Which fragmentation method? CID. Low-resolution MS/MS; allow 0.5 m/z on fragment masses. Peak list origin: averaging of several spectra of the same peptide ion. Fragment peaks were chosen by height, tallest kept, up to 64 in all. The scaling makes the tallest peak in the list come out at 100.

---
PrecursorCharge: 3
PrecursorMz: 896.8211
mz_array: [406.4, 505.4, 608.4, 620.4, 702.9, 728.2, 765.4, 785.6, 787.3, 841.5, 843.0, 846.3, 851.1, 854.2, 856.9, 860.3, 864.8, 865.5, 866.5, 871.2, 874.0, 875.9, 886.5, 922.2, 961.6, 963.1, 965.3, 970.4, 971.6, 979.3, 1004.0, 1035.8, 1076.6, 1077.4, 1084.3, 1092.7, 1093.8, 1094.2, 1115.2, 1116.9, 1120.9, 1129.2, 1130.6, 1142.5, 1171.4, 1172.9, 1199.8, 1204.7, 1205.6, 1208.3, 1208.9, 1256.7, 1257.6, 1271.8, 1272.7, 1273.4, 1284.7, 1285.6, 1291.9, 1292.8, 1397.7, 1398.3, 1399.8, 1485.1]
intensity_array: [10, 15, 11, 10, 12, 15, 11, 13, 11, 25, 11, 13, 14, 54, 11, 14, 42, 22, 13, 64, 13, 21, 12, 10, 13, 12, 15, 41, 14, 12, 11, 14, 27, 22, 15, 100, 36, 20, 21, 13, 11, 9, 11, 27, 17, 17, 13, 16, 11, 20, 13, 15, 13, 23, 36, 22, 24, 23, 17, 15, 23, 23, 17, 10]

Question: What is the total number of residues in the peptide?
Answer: Peptide length = 24 residues.

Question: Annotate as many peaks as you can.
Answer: 406.4 -> y3 | 505.4 -> y4 | 620.4 -> y5 | 702.9 -> y12^2+ | 841.5 -> b7 | 860.3 -> y16^2+ | 864.8 -> b16^2+ | 922.2 -> b17^2+ | 961.6 -> y8 | 970.4 -> b8 | 971.6 -> b8 M+1 | 1076.6 -> y9 | 1077.4 -> y9 M+1 | 1092.7 -> b20^2+ | 1142.5 -> b21^2+ | 1204.7 -> y10 | 1205.6 -> y10 M+1 | 1271.8 -> b23^2+ | 1284.7 -> b12 | 1285.6 -> b12 M+1 | 1291.9 -> y11 | 1292.8 -> y11 M+1 | 1397.7 -> b13

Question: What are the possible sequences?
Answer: SLLREEIEGSGILSKDDIIDVMKK
Match probability: 0.99

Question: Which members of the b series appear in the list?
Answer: b7, b8, b12, b13, b16, b17, b20, b21 and b23.

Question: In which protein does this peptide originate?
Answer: DNA-directed RNA polymerase subunit beta (rpoB, P0A8V2), residues 408 to 431.

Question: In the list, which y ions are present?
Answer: y3, y4, y5, y8, y9, y10, y11, y12 and y16.

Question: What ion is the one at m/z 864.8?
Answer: The peak at m/z 864.8 comes from b16^2+, that is, the first 16 residues (SLLREEIEGSGILSKD), charge 2+.